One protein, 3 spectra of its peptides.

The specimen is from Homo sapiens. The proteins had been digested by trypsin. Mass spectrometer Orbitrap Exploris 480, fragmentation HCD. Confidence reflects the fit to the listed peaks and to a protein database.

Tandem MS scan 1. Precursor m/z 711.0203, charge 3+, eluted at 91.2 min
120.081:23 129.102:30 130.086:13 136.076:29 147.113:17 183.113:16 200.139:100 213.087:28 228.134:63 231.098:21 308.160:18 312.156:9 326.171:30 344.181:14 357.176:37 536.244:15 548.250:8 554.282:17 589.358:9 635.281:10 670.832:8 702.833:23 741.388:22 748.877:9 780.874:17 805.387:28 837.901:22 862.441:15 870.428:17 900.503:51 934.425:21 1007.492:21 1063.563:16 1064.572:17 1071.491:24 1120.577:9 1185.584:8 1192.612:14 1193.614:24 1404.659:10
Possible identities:
* ETLLNGVGYLHEGLSPM[+15.9949]ER, probability 0.99
Peak identities: imm Y 136.076 | b2-H2O 213.087 | b2 231.098 | b3-H2O 326.171 | b3 344.181 | y9 2+ 536.244 | y4 548.250 | b5-NH3 554.282 | y5 635.281 | y12-CH4SO 2+ 670.832 | y12 2+ 702.833 | y7-CH4SO 741.388 | y14-CH4SO 2+ 748.877 | y14 2+ 780.874 | y7 805.387 | y15 2+ 837.901 | y8-CH4SO 870.428 | y8 934.425 | y9-CH4SO 1007.492 | y9 1071.491 | y10-CH4SO 1120.577 | y12 1404.659

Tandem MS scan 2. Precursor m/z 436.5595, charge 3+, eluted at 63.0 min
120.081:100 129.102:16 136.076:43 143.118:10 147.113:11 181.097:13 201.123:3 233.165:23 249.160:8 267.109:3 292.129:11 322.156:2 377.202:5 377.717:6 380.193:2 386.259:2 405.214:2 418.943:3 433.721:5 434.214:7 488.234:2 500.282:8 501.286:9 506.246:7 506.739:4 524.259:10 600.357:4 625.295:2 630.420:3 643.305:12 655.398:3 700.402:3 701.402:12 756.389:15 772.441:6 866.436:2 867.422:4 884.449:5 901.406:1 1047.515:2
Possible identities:
* FLYQLHETEK, probability 0.99
Peak identities: imm F 120.081 | y1-H2O 129.102 | imm Y 136.076 | y1 147.113 | a2 233.165 | int(HE) 267.109 | int(YQ) 292.129 | y5 2+ 322.156 | y3 377.202 | int(LHE) 380.193 | int(LYQ) 405.214 | y7-H2O 2+ 433.721 | y7-NH3 2+ 434.214 | y4-H2O 488.234 | y4 506.246 | y8 2+ 524.259 | y5-H2O 625.295 | y5 643.305 | y6 756.389 | y7-H2O 866.436 | y7-NH3 867.422 | y7 884.449 | y8 1047.515

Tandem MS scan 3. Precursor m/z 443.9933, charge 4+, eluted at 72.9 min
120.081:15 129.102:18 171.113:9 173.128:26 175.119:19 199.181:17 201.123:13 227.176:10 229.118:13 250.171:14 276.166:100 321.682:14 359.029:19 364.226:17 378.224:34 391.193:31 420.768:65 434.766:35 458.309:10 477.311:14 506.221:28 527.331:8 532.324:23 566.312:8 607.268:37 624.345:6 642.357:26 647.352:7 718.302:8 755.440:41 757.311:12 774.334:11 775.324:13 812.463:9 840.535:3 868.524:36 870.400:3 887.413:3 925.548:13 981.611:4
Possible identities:
* RKEIDLLLGQTDDTR, probability 0.99
Peak identities: int(LG) 171.113 | y1 175.119 | int(LL-CO) 199.181 | int(ID-CO) 201.123 | int(LL) 227.176 | int(ID) 229.118 | y2 276.166 | b5 2+ 321.682 | b6 2+ 378.224 | y3 391.193 | b7 2+ 434.766 | y4 506.221 | b4 527.331 | y5 607.268 | b5-H2O 624.345 | b5 642.357 | y6-NH3 718.302 | b6 755.440 | y7-H2O 774.334 | y7-NH3 775.324 | a7 840.535 | b7 868.524 | y8-H2O 887.413 | b8 981.611

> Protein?
U5 small nuclear ribonucleoprotein 200 kDa helicase (SNRNP200, O75643).